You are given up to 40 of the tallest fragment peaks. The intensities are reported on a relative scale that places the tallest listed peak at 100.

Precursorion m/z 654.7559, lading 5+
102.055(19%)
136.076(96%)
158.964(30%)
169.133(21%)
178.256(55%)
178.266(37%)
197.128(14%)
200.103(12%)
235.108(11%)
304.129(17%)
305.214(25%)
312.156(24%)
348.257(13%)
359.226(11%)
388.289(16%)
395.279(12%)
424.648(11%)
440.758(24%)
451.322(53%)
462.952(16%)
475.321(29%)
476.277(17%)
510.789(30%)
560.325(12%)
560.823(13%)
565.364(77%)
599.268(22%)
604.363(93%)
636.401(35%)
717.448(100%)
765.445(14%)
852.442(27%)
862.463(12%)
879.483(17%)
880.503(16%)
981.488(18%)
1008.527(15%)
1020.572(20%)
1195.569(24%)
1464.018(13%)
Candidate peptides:
  [+304.2071]-AVEIYASVAQLTPVDSEALENEANK[+304.2071]	0.90
Formula: C131[13C]14H235N31[15N]4O49
Calculated monoisotopic mass: 3268.7324 Da
Error: +3.3 ppm
Matched intensity: 66%
Bonds covered: 10 of 24
Taxon: Mus musculus
Precursor neutral mass: 3268.743 Da
Ion assignments:
451.322: y1+
565.364: y2+
636.401: y3+
765.445: y4+
879.483: y5+
1008.527: y6+
475.321: b2+
604.363: b3+
717.448: b4+
880.503: b5+
862.463: y5-NH3+
1020.572: b7-H2O+
348.257: a1+
169.133: internal-PV-CO
197.128: internal-PV
200.103: internal-AQ
235.108: internal-YA
312.156: internal-PVD
599.268: internal-PVDSEA
102.055: imm(E)
136.076: imm(Y)
305.214: tag ion

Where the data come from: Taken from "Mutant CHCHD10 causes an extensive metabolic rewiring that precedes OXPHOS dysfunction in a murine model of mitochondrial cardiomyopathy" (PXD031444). Organism of origin: Mus musculus. Sample conditions: material: heart. Protease: trypsin. Mass spectrometer: Orbitrap Fusion Lumos. Fragmentation method: HCD.